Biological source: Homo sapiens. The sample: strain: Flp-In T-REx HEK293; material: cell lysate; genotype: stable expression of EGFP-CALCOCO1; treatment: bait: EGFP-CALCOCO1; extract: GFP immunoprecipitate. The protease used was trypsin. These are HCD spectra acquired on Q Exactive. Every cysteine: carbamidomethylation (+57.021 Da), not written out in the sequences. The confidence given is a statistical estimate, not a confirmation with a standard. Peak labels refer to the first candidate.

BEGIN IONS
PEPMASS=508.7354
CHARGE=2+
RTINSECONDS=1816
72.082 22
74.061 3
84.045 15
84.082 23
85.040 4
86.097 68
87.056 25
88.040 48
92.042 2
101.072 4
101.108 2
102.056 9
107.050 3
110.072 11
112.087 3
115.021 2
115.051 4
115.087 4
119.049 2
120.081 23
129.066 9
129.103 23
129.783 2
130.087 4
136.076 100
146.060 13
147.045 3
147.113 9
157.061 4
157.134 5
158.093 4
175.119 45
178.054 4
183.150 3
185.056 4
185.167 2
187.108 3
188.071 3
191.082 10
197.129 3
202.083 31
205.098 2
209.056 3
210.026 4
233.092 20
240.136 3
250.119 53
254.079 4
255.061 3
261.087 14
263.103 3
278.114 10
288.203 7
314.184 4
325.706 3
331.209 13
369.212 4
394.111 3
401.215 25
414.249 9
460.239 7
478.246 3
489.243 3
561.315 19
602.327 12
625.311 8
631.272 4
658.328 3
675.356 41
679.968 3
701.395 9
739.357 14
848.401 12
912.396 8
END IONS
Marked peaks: 175.119 [y1 +R], 331.209 [y3 +GV], 478.246 [y4 +M[Oxidation]], 625.311 [y5 +F], 739.357 [y6 +N], 278.114 [b2 +NY], 158.093 [y1-NH3], 314.184 [y3-NH3], 414.249 [y4-CH4SO], 561.315 [y5-CH4SO], 675.356 [y6-CH4SO], 261.087 [b2-NH3], 87.056 [a1], 250.119 [a2], 72.082 [imm. V], 112.087 [imm. R-NH3], 120.081 [imm. F], 136.076 [imm. Y]
Candidate: NYNFM[Oxidation]GVR - confident
PTMs: oxidation on M5
Formula: C44H65N13O13S
Monoisotopic mass: 1015.4546 Da
From protein: Pre-mRNA-processing-splicing factor 8 (PRPF8, Q6P2Q9)
Position in protein: 2280-2287
Protein's organism: Homo sapiens
Precursor neutral mass: 1015.456 Da
Termini: one end was not made by the enzyme
Order not shown by the fragments: N1-Y2, G6-V7